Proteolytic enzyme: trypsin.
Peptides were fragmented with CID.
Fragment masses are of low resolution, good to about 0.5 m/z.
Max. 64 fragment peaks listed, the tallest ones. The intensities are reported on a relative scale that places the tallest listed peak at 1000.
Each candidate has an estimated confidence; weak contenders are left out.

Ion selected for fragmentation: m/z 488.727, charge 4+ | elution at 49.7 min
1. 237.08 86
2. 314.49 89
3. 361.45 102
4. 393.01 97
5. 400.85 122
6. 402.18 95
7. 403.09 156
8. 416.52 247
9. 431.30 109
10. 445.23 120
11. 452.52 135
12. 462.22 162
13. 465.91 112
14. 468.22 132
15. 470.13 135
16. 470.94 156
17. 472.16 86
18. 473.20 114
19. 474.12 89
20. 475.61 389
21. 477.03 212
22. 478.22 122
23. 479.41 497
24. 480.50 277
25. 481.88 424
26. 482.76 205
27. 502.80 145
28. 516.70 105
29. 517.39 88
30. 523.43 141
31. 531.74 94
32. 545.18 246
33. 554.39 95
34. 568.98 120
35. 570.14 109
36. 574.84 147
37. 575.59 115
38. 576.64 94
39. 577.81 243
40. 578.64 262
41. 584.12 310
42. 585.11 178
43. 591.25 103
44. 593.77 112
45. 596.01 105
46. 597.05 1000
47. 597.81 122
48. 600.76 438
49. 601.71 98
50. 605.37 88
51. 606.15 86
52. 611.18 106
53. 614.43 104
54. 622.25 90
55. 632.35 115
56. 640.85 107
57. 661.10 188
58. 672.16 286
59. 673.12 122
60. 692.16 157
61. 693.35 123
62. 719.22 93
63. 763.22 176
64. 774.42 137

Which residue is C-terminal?
K = lysine.

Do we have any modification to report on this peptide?
No, none to report.

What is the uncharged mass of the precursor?
Neutral mass: 1950.879 Da; formula: (m/z − 1.00728) × 4.

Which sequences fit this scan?
1. YGNKPEDCPYLWAHMK - 98%

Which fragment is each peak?
523.43 is y8++, 574.84 is y9++, 597.05 is y15+++, 502.80 is b9++, 584.12 is b10++, 640.85 is b11++, 445.23 is b4-H2O+ or b8-H2O++

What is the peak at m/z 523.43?
The peak at m/z 523.43 is assigned to y8++, which represents the last 8 residues (PYLWAHMK), charge 2+.

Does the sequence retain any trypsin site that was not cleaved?
Missed cleavages: none.

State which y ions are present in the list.
y8, y9 and y15.

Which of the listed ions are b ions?
b9, b10 and b11.